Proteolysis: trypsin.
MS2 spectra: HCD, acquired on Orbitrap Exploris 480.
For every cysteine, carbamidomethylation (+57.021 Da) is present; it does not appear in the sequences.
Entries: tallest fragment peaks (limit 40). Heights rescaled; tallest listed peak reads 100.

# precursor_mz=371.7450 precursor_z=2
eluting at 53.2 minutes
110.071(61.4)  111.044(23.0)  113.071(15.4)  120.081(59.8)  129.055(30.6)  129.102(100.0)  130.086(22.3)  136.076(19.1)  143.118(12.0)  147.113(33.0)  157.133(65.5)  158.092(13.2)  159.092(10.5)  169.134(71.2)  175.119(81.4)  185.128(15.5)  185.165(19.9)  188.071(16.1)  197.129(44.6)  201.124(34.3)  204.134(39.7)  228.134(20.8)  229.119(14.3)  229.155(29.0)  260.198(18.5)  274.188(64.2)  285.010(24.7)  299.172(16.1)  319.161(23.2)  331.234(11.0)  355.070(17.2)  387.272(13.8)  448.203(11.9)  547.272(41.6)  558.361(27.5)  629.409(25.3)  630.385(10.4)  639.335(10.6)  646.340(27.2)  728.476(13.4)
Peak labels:
* 147.113 = y1 +K
* 260.198 = y2 +L
* 331.234 = y3 +A
* 558.361 = y5 +NL
* 185.128 = b2 +AI
* 299.172 = b3 +N
* 129.102 = y1-H2O
* 130.086 = y1-NH3
* 157.133 = a2
Proposed peptides:
1) AINLALK [0.45]
2) AINLAIK [0.45]
These differ only by I and L, which have the same mass.
Neutral mass: 741.475 Da